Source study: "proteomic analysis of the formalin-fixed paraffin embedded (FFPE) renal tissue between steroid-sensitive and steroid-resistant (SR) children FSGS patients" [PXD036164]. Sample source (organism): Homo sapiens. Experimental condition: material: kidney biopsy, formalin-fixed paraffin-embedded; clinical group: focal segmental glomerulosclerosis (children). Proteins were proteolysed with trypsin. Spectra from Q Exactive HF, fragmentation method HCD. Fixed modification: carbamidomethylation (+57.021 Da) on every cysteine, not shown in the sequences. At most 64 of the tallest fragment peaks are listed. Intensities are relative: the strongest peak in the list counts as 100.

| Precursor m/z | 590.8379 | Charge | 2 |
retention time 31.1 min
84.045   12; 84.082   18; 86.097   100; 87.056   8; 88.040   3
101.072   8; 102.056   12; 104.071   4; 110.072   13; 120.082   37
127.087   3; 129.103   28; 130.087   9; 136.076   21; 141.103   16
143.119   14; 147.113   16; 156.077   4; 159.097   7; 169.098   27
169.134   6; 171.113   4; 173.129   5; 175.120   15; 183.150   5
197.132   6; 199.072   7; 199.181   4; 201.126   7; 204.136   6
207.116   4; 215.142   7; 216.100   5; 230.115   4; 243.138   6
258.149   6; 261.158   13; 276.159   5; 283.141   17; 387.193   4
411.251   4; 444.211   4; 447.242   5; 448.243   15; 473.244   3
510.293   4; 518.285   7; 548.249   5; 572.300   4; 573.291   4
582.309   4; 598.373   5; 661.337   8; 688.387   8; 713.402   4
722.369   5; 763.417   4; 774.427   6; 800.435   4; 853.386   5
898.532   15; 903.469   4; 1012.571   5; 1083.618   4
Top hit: PANPLGIEIEK (prob. 0.99)
Chemical formula: C53H89N13O17
Error: +9.6 ppm
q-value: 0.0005
Source protein: Exocyst complex component 2 (EXOC2, Q96KP1)
Protein's organism: Homo sapiens
Assigned peaks: immonium E-H2O at 84.045, immonium K-NH3 at 84.082, immonium L/I at 86.097, immonium N at 87.056, immonium E at 102.056, y1-H2O at 129.103, y1-NH3 at 130.087, a2 at 141.103, y1 at 147.113, b2 at 169.098, y2-H2O at 258.149, y2 at 276.159, b3 at 283.141, int. PLGIE at 510.293, y4 at 518.285, y6 at 688.387, y8 at 898.532, y9 at 1012.571, y10 at 1083.618